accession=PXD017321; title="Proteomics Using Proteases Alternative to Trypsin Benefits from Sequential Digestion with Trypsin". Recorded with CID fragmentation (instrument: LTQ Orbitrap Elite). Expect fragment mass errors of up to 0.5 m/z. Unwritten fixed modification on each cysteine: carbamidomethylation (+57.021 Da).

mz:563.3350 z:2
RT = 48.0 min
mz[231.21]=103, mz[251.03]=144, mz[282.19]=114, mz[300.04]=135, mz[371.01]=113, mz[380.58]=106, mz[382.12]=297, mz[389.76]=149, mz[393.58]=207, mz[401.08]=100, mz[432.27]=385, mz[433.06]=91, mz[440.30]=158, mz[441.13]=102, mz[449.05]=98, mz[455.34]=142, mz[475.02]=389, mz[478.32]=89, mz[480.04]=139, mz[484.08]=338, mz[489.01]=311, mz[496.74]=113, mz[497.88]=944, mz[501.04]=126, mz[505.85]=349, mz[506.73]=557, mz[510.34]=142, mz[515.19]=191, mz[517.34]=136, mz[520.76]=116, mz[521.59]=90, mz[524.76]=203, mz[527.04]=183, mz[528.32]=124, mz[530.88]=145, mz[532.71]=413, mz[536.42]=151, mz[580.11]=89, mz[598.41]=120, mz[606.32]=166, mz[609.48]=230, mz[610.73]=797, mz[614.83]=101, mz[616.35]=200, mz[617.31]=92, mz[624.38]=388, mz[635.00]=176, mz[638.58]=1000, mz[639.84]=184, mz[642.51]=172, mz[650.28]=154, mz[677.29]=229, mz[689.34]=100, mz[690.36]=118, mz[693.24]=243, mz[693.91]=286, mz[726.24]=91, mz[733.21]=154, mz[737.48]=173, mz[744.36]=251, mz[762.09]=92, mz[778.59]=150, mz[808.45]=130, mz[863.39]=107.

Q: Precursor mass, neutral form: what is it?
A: Computed: 1124.655 Da. Method: (m/z − 1.00728) × 2.

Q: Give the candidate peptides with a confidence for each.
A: DTTAKVKHLI
Match confidence: 99%

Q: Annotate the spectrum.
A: 300.04 is b3-H2O, 371.01 is b4-H2O, 382.12 is y3, 497.88 is b9++, 505.85 is y9++, 510.34 is y4, 517.34 is b5, 609.48 is y5, 616.35 is b6, 617.31 is b6 13C, 737.48 is y6, 744.36 is b7, 808.45 is y7, 863.39 is b8-H2O

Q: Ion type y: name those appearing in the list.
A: y3, y4, y5, y6, y7 and y9.

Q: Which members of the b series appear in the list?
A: b5, b6, b7 and b9.

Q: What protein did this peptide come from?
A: Uncharacterized ABC transporter ATP-binding protein C16H5.08c (SPBC16H5.08c, O42943), residues 609 to 618.